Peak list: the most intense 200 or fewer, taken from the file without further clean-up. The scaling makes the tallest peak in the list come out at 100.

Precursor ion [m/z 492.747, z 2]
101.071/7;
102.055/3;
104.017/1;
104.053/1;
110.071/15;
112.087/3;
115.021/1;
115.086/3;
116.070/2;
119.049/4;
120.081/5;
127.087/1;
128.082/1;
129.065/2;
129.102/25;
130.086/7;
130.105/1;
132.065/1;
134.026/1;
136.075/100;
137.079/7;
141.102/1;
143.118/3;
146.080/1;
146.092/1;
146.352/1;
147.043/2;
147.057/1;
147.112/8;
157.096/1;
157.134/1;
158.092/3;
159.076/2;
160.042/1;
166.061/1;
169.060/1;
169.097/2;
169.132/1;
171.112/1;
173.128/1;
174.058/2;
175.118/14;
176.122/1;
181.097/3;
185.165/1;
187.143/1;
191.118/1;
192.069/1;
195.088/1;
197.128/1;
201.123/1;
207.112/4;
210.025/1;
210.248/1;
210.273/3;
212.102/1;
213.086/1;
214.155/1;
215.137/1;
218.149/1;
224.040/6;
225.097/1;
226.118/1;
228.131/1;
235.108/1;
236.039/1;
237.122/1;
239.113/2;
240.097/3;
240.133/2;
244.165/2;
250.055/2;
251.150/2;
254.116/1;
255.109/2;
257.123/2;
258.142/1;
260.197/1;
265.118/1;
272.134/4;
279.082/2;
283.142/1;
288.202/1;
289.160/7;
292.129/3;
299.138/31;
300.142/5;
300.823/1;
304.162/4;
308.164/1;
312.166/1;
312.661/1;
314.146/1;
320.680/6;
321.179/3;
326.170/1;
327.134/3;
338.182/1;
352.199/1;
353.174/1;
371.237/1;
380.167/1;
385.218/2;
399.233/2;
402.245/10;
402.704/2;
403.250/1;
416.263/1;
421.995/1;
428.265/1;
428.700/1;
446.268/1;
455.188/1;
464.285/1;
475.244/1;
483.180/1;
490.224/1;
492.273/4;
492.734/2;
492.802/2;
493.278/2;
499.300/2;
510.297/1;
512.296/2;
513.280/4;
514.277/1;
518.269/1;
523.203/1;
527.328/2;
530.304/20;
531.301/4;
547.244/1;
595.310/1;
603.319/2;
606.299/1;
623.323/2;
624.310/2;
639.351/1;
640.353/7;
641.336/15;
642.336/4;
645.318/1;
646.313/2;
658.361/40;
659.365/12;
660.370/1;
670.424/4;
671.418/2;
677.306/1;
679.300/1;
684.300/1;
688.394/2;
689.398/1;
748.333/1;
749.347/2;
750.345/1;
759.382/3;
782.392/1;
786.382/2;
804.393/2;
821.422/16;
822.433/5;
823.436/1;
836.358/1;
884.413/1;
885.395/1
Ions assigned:
imm. Q: 101.071
imm. R-NH3: 112.087
imm. Y: 136.075
imm. Y iso1: 137.079
y1-NH3: 158.092
y1: 175.118
y1 iso1: 176.122
internal LN: 228.131
internal QQ: 257.123
y2-NH3: 272.134
y2: 289.160
internal YQ: 292.129
a2: 299.138
a2 iso1: 300.142
b2: 327.134
y3-NH3: 385.218
y3: 402.245
y6-NH3++: 402.704
y3 iso1: 403.250
b3: 455.188
y4-H2O: 512.296
y4-NH3: 513.280
y4: 530.304
y5-NH3: 641.336
y5-NH3 iso1: 642.336
y5: 658.361
y5 iso1: 659.365
y5 iso2: 660.370
b5-NH3: 679.300
y6-NH3: 804.393
y6: 821.422
y6 iso1: 822.433
y6 iso2: 823.436
Best hit: YYQQLNR [0.99]
PTMs: none; Molecular formula: C44H65N13O13; Monoisotopic mass: 983.4825 Da; Explained intensity: 56%; Bond coverage: 6 of 6; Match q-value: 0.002; Precursor neutral mass: 983.479 Da; Order not fixed by the main ion series: none

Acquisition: Proteolytic enzyme: trypsin. Acquired on Q Exactive HF.